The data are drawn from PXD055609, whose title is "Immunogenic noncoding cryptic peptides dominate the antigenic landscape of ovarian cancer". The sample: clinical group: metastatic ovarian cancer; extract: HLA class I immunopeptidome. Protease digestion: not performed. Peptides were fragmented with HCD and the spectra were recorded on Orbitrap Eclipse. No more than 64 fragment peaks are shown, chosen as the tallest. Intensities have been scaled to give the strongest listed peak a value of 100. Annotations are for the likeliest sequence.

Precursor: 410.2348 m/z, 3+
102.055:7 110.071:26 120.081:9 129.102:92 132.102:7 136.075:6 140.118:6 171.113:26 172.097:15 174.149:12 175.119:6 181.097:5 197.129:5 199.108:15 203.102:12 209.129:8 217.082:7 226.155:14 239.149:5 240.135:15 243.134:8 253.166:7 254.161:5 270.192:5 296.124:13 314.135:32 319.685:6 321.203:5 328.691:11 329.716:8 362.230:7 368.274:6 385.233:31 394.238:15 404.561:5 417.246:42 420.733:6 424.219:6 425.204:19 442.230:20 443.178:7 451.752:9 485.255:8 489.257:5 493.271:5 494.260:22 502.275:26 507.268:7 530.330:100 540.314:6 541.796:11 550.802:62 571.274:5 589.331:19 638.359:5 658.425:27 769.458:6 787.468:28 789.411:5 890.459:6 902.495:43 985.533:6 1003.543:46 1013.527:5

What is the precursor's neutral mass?
1227.683 Da; that is (m/z − 1.00728) times 3.

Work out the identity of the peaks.
132.102 (y1+), 417.246 (y3+), 209.129 (y3++), 530.330 (y4+), 658.425 (y5+), 329.716 (y5++), 787.468 (y6+), 394.238 (y6++), 902.495 (y7+), 451.752 (y7++), 1003.543 (y8+), 502.275 (y8++), 550.802 (y9++), 226.155 (b2+), 442.230 (b4+), 571.274 (b5+), 243.134 (y2-H2O+), 321.203 (y5-NH3++), 769.458 (y6-H2O+), 385.233 (y6-H2O++), 985.533 (y8-H2O+), 493.271 (y8-H2O++), 541.796 (y9-H2O++), 424.219 (b4-H2O+), 425.204 (b4-NH3+), 404.561 (p-NH3+++), 171.113 (int. PT-CO), 181.097 (int. PT-H2O), 199.108 (int. PT), 217.082 (int. TD), 270.192 (int. LR), 296.124 (int. PTD-H2O), 314.135 (int. PTD), 443.178 (int. PTDE), 102.055 (imm. E)

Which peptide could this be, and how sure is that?
1) KPTDEKLREL, 99%

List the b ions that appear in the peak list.
b2, b4 and b5.

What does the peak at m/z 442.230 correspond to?
Ion: b4+. m/z: 442.230. Corresponds to the first 4 residues (KPTD), charge 1+.

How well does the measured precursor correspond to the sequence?
m/z calculated: 410.2347. Resulting error: +0.2 ppm.

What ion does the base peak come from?
That peak, m/z 530.330, is y4+: the last 4 residues (LREL), charge 1+.